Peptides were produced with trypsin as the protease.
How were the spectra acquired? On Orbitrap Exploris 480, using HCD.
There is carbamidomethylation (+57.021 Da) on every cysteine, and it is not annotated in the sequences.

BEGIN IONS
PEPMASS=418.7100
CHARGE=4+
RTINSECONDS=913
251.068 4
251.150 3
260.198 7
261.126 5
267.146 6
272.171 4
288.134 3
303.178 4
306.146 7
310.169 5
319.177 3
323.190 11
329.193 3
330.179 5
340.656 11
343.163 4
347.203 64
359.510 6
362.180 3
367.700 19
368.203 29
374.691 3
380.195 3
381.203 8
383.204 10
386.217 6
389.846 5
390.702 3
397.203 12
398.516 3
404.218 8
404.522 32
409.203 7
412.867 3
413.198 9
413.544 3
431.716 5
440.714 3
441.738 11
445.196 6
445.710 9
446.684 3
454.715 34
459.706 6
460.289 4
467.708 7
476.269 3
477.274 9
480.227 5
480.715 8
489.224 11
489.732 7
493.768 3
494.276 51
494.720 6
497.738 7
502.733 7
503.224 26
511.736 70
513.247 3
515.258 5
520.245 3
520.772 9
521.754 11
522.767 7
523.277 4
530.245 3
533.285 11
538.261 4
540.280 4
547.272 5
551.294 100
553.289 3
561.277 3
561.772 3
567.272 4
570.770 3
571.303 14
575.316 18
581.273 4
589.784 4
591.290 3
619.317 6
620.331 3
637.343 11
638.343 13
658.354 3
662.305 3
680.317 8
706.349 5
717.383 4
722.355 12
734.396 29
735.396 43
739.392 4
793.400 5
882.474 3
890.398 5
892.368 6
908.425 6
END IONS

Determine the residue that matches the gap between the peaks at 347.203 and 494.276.
A residue mass of 147.068, that of phenylalanine (F), matches the observed gap of 147.073.

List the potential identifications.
{"AGGKHNDLDNVGFTAR": "confident"}

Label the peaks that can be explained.
* 347.203 = y3
* 494.276 = y4
* 551.294 = y5
* 515.258 = y14+++
* 680.317 = b7
* 340.656 = b7++
* 793.400 = b8
* 397.203 = b8++
* 908.425 = b9
* 454.715 = b9++
* 511.736 = b10++
* 561.277 = b11++
* 589.784 = b12++
* 329.193 = y3-H2O
* 330.179 = y3-NH3
* 476.269 = y4-H2O
* 533.285 = y5-H2O
* 267.146 = y5-H2O++
* 547.272 = b6-H2O
* 662.305 = b7-H2O
* 890.398 = b9-H2O
* 445.710 = b9-H2O++
* 502.733 = b10-H2O++
* 503.224 = b10-NH3++
* 581.273 = b12-NH3++
* 288.134 = GFT-H2O internal
* 306.146 = GFT internal
* 343.163 = NDL internal